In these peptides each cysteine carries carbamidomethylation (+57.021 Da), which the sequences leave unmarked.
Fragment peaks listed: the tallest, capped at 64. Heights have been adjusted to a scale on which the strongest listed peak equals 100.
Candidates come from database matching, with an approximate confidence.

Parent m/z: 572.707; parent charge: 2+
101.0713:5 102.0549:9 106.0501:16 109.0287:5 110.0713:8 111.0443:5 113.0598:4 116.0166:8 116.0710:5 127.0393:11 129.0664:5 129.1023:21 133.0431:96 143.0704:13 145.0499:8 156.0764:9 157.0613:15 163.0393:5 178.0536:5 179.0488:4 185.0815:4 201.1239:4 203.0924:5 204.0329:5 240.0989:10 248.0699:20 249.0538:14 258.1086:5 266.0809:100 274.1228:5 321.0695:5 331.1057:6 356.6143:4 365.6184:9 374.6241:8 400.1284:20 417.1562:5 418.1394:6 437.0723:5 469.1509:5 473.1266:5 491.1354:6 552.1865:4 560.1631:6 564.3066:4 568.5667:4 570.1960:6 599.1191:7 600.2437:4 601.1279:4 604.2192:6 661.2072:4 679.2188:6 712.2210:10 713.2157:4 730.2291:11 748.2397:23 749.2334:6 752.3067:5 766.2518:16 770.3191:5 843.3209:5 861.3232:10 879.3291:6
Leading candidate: EQCCTSICS [high]
Monoisotopic mass: 1143.3995 Da
Matched intensity: 53%
Protein: Insulin (INS, P01308)
Residues: 93-101
Precursor neutral mass: 1143.399 Da
Stretches of unproven order: E1-Q2, C4-T5
Annotation: 266.08 is y2+ | 133.04 is imm C(cam) | 748.24 is b6-H2O+ | 400.13 is b3-H2O+ | 248.07 is y2-H2O+ | 106.05 is y1+ | 766.25 is b6+ | 861.32 is b7-H2O+ | 240.10 is b2-H2O+ | 102.05 is a1+ | 418.14 is b3+ | 879.33 is b7+ | 560.16 is b4-H2O+ | 679.22 is b5+ | 258.11 is b2+ | 101.07 is imm Q | 661.21 is b5-H2O+

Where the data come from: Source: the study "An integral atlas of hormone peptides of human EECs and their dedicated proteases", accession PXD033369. Sample: Homo sapiens. Sample conditions: genotype: CPE knockout. The peptides under study were measured in the absence of a protease digestion step. Measured on Orbitrap Exploris 480.